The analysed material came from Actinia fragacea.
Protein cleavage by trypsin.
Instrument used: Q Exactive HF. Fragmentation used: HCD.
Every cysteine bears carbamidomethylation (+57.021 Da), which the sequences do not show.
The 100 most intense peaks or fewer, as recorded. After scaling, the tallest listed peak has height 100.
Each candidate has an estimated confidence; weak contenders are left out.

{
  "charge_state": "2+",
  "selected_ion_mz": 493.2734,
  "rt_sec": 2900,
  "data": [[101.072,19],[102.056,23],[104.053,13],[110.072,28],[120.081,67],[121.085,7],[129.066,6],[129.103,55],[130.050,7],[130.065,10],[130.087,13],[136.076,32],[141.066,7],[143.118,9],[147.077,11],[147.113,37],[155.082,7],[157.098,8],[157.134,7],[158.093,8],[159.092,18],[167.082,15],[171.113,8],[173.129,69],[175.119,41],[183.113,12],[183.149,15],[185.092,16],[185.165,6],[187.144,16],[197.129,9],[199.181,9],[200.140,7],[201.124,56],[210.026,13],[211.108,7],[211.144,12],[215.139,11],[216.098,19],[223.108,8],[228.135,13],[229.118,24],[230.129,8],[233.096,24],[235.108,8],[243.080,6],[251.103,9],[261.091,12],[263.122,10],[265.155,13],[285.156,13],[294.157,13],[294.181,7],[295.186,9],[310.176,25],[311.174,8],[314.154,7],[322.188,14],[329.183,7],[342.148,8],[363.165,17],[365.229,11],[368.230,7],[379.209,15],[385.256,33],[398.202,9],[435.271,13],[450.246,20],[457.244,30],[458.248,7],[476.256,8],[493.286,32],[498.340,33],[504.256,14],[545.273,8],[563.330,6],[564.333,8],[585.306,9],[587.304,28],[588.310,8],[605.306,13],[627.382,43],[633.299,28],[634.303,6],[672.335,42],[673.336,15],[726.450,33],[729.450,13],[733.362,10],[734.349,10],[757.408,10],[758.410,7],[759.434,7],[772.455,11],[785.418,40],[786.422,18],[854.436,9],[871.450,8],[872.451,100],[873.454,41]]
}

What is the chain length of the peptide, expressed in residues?
Length: 8 residues.

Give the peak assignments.
* 147.11 = y1
* 310.18 = y2
* 457.24 = y3
* 585.31 = y4
* 672.34 = y5
* 785.42 = y6
* 872.45 = y7
* 201.12 = b2
* 129.10 = y1-H2O
* 130.09 = y1-NH3
* 854.44 = y7-H2O
* 183.11 = b2-H2O
* 173.13 = a2
* 311.17 = int LSQ-H2O
* 329.18 = int LSQ
* 363.17 = int SQF
* 101.07 = immonium Q
* 120.08 = immonium F
* 136.08 = immonium Y
* 121.09 = immonium F+i
* 458.25 = y3+i
* 673.34 = y5+i
* 786.42 = y6+i
* 873.45 = y7+i

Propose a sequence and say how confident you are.
ISLSQFYK
Match probability: 0.99

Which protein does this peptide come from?
Bifunctional epoxide hydrolase 2-like (LOC116301187, A0A6P8IH33, Actinia tenebrosa), residues 56 to 63.

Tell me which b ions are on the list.
b2.

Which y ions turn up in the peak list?
y1, y2, y3, y4, y5, y6 and y7.